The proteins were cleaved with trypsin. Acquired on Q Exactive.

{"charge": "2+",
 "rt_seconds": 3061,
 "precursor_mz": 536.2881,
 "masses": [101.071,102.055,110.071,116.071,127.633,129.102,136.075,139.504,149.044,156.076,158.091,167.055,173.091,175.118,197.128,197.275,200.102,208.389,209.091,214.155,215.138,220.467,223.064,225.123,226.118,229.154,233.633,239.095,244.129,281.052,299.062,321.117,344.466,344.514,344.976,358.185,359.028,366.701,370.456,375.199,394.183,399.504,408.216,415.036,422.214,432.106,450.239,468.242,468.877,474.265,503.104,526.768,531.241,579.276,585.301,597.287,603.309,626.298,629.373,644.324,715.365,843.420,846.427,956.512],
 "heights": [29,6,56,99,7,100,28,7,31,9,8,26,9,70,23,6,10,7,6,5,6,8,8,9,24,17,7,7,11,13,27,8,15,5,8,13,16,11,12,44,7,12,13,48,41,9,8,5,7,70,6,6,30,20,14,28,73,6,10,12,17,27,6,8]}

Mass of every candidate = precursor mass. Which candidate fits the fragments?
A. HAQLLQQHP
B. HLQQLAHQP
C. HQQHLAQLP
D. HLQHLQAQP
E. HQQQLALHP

Chosen: C (HQQHLAQLP).

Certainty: 98%
Marked peaks:
* 116.071 = y1+
* 229.154 = y2+
* 394.183 = b3+
* 531.241 = b4+
* 644.324 = b5+
* 715.365 = b6+
* 358.185 = b6++
* 843.420 = b7+
* 422.214 = b7++
* 956.512 = b8+
* 101.071 = Q immonium
* 110.071 = H immonium